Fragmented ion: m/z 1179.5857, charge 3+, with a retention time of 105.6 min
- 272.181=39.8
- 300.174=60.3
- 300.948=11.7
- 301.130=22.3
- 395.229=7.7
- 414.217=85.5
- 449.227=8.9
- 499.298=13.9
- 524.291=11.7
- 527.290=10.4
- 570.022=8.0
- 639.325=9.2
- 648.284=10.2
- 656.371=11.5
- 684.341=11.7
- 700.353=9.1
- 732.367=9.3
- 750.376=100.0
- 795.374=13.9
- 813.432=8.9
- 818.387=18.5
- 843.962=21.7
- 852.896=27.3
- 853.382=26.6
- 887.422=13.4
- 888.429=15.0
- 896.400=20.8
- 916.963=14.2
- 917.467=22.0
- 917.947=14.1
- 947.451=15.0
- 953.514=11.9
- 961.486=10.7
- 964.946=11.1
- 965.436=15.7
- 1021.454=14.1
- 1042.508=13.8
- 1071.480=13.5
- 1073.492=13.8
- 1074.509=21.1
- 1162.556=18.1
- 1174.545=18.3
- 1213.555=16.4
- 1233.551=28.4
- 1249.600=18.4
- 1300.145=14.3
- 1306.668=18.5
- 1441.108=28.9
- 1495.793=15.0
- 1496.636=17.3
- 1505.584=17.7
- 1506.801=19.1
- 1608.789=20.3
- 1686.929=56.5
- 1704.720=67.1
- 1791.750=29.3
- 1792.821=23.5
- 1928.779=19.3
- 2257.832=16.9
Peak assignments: 300.174 [b(2)], 395.229 [y(3)], 414.217 [b(3)], 499.298 [a(4)], 527.290 [b(4)], 639.325 [b(5)-17], 732.367 [y(6)-18], 750.376 [y(6)], 887.422 [y(7)], 888.429 [y(7)+i], 896.400 [y(15)(2+)], 916.963 [b(16)(2+)], 917.467 [b(16)(2+)+i], 1021.454 [y(17)(2+)], 1073.492 [y(8)], 1233.551 [y(9)], 1495.793 [b(13)], 1704.720 [y(14)], 1791.750 [y(15)]
Peptide candidates:
1. IWNLEGVQTAHFVLHSPGMSVC(cam)WHPEETFK, probability 90%
Modified residues: carbamidomethylation on C22
Precursor error: +15.5 ppm
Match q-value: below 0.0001
Protein: Nucleoporin Nup37 (NUP37, Q8NFH4)
Location: 151-180
Taxon: Homo sapiens

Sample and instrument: Origin (species): Homo sapiens. Sample details: strain: HK-2; material: cells. Proteolytic enzyme: trypsin. MS/MS on Q Exactive, fragmentation by HCD.